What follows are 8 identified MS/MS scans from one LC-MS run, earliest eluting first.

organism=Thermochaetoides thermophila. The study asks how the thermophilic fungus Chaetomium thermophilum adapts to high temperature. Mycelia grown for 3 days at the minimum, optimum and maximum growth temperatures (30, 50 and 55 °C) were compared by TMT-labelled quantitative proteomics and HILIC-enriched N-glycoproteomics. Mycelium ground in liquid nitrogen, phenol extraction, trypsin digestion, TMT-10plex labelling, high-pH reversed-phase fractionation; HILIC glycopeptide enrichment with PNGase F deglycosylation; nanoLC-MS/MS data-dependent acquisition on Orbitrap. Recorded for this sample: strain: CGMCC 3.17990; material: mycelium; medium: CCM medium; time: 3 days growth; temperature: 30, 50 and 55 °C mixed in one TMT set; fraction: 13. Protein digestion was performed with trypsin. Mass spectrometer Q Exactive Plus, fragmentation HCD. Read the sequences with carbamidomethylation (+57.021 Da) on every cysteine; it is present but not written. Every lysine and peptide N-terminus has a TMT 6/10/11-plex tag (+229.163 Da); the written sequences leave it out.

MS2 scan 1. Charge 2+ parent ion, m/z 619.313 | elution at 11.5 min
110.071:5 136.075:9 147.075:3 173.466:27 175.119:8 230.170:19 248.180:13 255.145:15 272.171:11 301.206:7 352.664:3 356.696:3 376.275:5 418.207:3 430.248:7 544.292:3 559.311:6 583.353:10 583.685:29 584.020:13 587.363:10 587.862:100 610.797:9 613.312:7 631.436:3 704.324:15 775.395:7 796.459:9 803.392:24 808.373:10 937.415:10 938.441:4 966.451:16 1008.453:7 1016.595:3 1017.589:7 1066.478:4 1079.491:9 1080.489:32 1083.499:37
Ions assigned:
ion	m/z
Y immonium	136.075
y1+	175.119
whole tag	230.170
y2-NH3+	255.145
y2+	272.171
b1+	301.206
y3-NH3+	418.207
b2+	430.248
b3+	544.292
precursor-NH3++	610.797
b4+	704.324
a5+	775.395
b5+	803.392
y6+	808.373
y7+	937.415
b6+	966.451
First choice: AENCVYPR (prob. 99%)

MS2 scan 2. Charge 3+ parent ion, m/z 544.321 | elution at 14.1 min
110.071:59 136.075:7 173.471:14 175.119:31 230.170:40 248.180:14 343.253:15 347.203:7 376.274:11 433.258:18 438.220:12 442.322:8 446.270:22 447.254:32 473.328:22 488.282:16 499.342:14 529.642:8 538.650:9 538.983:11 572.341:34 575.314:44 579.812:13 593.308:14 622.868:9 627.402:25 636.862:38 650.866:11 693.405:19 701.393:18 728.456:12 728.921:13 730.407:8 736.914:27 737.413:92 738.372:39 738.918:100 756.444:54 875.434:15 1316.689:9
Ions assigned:
ion	m/z
y1+	175.119
whole tag	230.170
b1+	343.253
y4+	488.282
precursor-NH3+++	538.650
precursor-NH3+++ 13C	538.983
b6++	572.341
b7++	636.862
b8++	693.405
b9++	728.921
First choice: LKAQEDELAR (prob. 99%)
Probably mixed in: IVGQEHYEVATR/3 at m/z 544.30, with y3+ 347.203, b2+ 442.322, y4+ 446.270, b3+ 499.342, y5+ 575.314, b4+ 627.402, y6+ 738.372, b5+ 756.444, y7+ 875.434

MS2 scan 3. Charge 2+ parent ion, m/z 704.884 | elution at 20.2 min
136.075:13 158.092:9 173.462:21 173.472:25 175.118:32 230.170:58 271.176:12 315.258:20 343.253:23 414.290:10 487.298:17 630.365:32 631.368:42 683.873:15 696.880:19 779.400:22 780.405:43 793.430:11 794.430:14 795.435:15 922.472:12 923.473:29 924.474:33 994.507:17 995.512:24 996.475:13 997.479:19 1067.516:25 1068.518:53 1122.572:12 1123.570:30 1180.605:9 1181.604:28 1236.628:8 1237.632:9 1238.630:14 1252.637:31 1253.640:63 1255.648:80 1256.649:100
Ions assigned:
ion	m/z
Y immonium	136.075
y1-NH3+	158.092
y1+	175.118
whole tag	230.170
y2-NH3+	271.176
a1+	315.258
b1+	343.253
b2+	414.290
y4+	487.298
b4+	630.365
y6+	779.400
b5+	793.430
b6+	922.472
First choice: LATDYEAQLR (prob. 99%)

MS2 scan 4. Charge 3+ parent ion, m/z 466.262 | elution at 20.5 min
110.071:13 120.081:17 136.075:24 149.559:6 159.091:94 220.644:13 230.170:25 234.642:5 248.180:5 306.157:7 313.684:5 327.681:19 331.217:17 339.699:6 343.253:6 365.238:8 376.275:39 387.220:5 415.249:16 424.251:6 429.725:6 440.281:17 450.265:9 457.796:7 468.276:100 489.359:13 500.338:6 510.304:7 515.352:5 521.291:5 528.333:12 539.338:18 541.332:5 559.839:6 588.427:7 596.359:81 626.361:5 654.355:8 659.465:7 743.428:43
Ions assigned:
ion	m/z
H immonium	110.071
F immonium	120.081
Y immonium	136.075
W immonium	159.091
whole tag	230.170
b2++	234.642
b3++	327.681
b1+	331.217
y1+	376.275
b5++	429.725
a2+	440.281
b2-H2O+	450.265
b2+	468.276
y2+	539.338
y3+	596.359
a3+	626.361
b3+	654.355
y4+	743.428
First choice: THWFGYK (prob. 99%)

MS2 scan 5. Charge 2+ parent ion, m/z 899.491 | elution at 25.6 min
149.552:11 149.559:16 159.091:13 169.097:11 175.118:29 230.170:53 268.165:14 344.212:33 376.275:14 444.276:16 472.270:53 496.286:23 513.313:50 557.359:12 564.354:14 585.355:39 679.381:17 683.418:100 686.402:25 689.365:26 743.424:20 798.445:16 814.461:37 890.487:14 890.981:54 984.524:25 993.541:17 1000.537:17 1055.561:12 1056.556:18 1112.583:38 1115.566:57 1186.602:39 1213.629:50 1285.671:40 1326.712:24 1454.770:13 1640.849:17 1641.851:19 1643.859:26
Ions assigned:
ion	m/z
W immonium	159.091
PA internal	169.097
y1+	175.118
whole tag	230.170
AVP internal	268.165
b1+	344.212
a2+	444.276
b2+	472.270
y5-NH3+	496.286
y5+	513.313
a3+	557.359
b3+	585.355
y7+	683.418
b4+	686.402
b5+	743.424
y8+	798.445
b6+	814.461
precursor-H2O++	890.487
precursor-NH3++	890.981
y9+	984.524
b7+	1000.537
y10+	1055.561
y11+	1112.583
b8+	1115.566
b9+	1186.602
y12+	1213.629
b10+	1285.671
y13+	1326.712
y14+	1454.770
First choice: NQLTGAWDAVPAVAR (prob. 99%)

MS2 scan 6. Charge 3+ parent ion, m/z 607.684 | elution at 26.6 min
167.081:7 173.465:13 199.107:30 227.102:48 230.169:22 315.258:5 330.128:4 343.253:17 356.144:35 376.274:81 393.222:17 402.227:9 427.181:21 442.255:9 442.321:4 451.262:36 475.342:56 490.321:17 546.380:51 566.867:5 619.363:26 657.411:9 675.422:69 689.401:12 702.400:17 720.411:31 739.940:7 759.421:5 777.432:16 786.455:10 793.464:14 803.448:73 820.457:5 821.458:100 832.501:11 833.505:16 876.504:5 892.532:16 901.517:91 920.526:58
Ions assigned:
ion	m/z
PE-CO internal	199.107
PE internal	227.102
whole tag	230.169
a1+	315.258
EEA internal	330.128
b1+	343.253
PEE internal	356.144
y1+	376.274
PEEA internal	427.181
y6-H2O++	442.255
y6++	451.262
y2+	475.342
b2+	490.321
y3+	546.380
b3+	619.363
y4-H2O+	657.411
y4+	675.422
b4-H2O+	702.400
b4+	720.411
y5-H2O+	786.455
a5+	793.464
b5-H2O+	803.448
b5+	821.458
a6+	892.532
y6+	901.517
b6+	920.526
First choice: LFETTVPEEAVK (prob. 99%)

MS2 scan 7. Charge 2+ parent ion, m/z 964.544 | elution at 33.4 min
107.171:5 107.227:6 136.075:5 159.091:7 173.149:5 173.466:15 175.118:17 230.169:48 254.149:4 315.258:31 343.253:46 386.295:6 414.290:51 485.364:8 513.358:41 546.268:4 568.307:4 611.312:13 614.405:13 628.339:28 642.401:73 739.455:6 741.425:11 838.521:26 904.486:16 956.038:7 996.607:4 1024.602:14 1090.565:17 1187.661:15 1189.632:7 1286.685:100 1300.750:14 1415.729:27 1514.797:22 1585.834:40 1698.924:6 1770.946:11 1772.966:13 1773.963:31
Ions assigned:
ion	m/z
Y immonium	136.075
W immonium	159.091
y1+	175.118
whole tag	230.169
PGV internal	254.149
a1+	315.258
b1+	343.253
a2+	386.295
b2+	414.290
a3+	485.364
b3+	513.358
PVWY internal	546.268
y6-NH3+	611.312
a4+	614.405
y6+	628.339
b4+	642.401
b5+	739.455
y7+	741.425
b6+	838.521
y8+	904.486
precursor-NH3++	956.038
a7+	996.607
b7+	1024.602
y9+	1090.565
b8+	1187.661
y10+	1189.632
y11+	1286.685
b9+	1300.750
y12+	1415.729
y13+	1514.797
y14+	1585.834
First choice: IAVEPVWYLPGVAER (prob. 99%)

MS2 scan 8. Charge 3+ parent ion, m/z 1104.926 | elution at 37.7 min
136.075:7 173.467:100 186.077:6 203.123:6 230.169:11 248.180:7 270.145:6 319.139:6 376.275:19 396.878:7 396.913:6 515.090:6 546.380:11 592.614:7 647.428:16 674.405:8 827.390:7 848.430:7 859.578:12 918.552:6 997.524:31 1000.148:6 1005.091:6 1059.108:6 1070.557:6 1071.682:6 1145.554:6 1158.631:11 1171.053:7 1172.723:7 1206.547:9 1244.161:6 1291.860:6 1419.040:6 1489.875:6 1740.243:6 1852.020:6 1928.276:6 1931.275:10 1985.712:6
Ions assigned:
ion	m/z
Y immonium	136.075
whole tag	230.169
y1+	376.275
y3+	546.380
y4+	647.428
b4+	674.405
b13++	848.430
y6+	859.578
b7+	997.524
y19++	1158.631
b19++	1171.053
y12+	1489.875
First choice: YAPIHADPPEFVEQSTEAEILVTGIK (prob. 90%)